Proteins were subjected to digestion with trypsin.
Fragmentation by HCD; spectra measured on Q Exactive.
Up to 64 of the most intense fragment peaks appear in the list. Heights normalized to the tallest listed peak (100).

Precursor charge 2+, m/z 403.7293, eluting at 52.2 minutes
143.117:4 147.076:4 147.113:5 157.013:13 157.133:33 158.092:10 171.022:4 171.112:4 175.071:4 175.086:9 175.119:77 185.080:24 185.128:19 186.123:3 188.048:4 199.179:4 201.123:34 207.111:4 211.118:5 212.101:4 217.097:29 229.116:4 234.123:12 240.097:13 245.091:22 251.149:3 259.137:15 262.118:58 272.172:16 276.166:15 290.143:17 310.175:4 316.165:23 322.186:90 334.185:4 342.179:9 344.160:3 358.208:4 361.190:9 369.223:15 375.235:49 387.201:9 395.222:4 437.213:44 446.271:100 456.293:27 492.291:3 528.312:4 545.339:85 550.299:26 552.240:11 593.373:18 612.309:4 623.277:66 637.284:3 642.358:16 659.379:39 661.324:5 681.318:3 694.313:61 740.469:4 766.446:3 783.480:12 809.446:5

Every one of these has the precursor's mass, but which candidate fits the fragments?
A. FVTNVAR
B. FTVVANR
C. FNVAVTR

C = FNVAVTR.

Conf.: secure, 99%
Fragment ions: 143.12 internal VA-CO, 158.09 y1-NH3, 171.11 internal VA, 175.12 y1, 201.12 internal VT, 234.12 a2, 245.09 b2-NH3, 259.14 y2-NH3, 262.12 b2, 276.17 y2, 344.16 b3-NH3, 358.21 y3-NH3, 361.19 b3, 375.24 y3, 446.27 y4, 528.31 y5-NH3, 545.34 y5, 642.36 y6-NH3, 659.38 y6
Likely also present: LAADDFR, 2+, precursor 404.20. Ions: 185.13 b2, 322.19 y2, 437.21 y3, 552.24 y4, 623.28 y5, 694.31 y6